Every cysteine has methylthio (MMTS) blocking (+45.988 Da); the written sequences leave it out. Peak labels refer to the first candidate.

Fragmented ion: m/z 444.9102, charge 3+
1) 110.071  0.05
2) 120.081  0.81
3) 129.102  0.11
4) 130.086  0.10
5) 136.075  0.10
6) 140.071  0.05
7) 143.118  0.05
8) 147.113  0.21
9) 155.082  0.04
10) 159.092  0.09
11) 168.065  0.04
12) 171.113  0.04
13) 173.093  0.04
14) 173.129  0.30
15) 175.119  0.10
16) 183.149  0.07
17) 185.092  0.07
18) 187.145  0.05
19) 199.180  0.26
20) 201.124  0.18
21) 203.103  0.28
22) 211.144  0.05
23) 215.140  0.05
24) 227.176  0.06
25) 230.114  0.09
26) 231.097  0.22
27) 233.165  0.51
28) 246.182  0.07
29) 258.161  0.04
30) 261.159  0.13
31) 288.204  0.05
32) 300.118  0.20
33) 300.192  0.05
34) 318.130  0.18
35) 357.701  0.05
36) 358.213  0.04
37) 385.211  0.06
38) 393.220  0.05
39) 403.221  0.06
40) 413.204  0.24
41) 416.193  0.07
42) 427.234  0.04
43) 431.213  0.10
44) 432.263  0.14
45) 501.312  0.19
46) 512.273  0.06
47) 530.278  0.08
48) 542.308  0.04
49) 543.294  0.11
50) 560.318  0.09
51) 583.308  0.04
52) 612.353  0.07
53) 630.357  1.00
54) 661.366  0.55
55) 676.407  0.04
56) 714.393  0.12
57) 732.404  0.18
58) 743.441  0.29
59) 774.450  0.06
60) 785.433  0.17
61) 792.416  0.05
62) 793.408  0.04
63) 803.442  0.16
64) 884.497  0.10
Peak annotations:
- y1-H2O, 129.102
- y1-NH3, 130.086
- y1, 147.113
- imm. W, 159.092
- a2, 203.103
- b2, 231.097
- y2, 246.182
- b3-H2O, 300.118
- int SIV, 300.192
- b3, 318.130
- y6-H2O(2+), 357.701
- y7-H2O(2+), 393.220
- a4, 403.221
- b4-H2O, 413.204
- int TQW, 416.193
- b4, 431.213
- y3, 432.263
- b5-H2O, 512.273
- b5, 530.278
- y4-H2O, 542.308
- y4-NH3, 543.294
- y4, 560.318
- b6-H2O, 583.308
- y5, 661.366
- y6-H2O, 714.393
- y6, 732.404
- y7-H2O, 785.433
- y7, 803.442
- y8-H2O, 884.497
Rank 1: TESIVAATQWVK
Reliability: near certain, 99%
Mass error: +0.2 ppm
Intensity explained: 44%
Cleavages seen: 10 of 11
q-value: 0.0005

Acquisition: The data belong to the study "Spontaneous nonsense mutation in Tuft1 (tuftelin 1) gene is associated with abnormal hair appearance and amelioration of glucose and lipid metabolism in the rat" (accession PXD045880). Source species: Rattus norvegicus. Sample conditions: strain: BXH6 recombinant inbred; material: liver; genotype: wild type. Peptides were generated by digestion with trypsin. Instrument: Orbitrap Exploris 480; fragmentation: HCD.